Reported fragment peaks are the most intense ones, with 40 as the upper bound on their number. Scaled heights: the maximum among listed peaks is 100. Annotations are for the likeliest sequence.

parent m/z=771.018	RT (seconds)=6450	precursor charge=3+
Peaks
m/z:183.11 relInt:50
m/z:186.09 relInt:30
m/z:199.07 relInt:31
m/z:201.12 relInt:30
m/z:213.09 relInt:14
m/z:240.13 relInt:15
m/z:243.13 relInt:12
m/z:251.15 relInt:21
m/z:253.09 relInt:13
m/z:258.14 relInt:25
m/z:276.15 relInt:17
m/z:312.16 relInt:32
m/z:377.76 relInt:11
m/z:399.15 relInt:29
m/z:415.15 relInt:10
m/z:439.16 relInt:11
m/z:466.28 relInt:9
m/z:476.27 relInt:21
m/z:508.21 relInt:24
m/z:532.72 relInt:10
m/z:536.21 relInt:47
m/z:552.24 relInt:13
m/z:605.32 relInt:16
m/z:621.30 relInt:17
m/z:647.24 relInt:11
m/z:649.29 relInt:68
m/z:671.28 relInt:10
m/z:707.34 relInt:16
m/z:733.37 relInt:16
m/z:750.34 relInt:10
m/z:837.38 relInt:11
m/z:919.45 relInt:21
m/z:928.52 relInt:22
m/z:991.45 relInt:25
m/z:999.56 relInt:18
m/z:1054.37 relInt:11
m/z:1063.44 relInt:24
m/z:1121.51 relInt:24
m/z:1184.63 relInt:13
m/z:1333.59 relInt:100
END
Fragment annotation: y2 +EK = 276.15, y4 +SL = 476.27, y5 +E = 605.32, y6 +Q = 733.37, y7 +W = 919.45, y9 +SD = 1121.51, y11 +PD = 1333.59, y17 2+ = 991.45, b2 +LS = 201.12, y2-H2O = 258.14, b2-H2O = 183.11, b3-H2O = 312.16, internal-PD = 213.09, internal-LE = 243.13, internal-HL = 251.15, internal-DH = 253.09, internal-PGED = 399.15, internal-PDSD = 415.15, internal-GEDH = 439.16, internal-PGEDH = 536.21, internal-PGEDHL = 649.29
Peptide: LSEPGEDHLPDSDWQESLEK
Confidence: probable, 90%
Other candidates: none close
Modified residues: none; Calculated mass: 2310.0288 Da; Bond coverage: 9 of 19; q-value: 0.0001; Protein: DUF177 domain-containing protein (CT2111, Q8KAP5); Neutral mass: 2310.032 Da; Residues whose order the peaks leave open: L1-S2, P4-L9, P10-D11, S12-D13, S17-L18, E19-K20

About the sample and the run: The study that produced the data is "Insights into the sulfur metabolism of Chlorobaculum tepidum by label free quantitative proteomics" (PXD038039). The sample under study is from Chlorobaculum tepidum TLS. Experimental condition: material: whole cell lysate; time: 40 hours post incubation. The protease here was trypsin. Peptides were fragmented with HCD.